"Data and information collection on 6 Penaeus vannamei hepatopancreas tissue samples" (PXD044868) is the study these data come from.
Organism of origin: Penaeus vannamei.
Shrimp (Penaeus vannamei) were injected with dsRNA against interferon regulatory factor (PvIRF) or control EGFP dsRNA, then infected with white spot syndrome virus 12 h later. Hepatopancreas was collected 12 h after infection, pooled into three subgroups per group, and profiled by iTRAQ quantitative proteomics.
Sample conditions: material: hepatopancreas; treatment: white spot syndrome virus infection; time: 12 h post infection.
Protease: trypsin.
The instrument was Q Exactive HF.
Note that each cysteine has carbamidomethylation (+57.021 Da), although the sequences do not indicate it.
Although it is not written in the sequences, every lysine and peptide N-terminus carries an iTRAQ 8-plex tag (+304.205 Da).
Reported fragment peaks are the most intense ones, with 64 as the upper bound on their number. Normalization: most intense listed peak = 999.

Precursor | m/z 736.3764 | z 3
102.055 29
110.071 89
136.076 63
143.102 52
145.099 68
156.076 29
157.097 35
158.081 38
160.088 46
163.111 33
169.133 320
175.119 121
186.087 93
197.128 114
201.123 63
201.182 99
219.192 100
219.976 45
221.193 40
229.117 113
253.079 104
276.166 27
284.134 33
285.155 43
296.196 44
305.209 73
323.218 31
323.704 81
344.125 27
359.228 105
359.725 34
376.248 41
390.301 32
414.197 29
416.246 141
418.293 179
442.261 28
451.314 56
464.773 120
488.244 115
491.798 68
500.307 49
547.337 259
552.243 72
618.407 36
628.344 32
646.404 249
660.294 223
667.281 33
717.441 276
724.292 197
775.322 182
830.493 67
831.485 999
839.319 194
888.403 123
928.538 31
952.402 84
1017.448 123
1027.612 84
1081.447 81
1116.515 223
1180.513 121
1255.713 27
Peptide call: IEVANPVVELDGDEM[+15.9949]TR
Confidence: confident
Mods: oxidation on M15 | Formula: C86[13C]7H155N24[15N]O34S | Monoisotopic mass: 2206.1094 Da | Intensity explained: 74% | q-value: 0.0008 | Observed mass: 2206.107 Da | Order not fixed by the main ion series: G12-D13, E14-M15
Assignments:
831.485,b5
169.133,PV-28 internal
717.441,b4
547.337,b2
646.404,b3
1116.515,y10-64
660.294,y6-64
724.292,y6
839.319,y7
775.322,y7-64
418.293,b1
1017.448,y9-64
888.403,y8-64
1180.513,y10
175.119,y1
488.244,y4-64
197.128,PV internal
229.117,EV internal
186.087,AN internal
1027.612,b7
952.402,y8
1081.447,y9
305.209,tag ion
552.243,y4
201.123,EV-28 internal
296.196,PVV internal
285.155,VAN internal
618.407,a3
390.301,a1
928.538,b6
102.055,Imm-E
414.197,EVAN internal
1255.713,b9
276.166,y2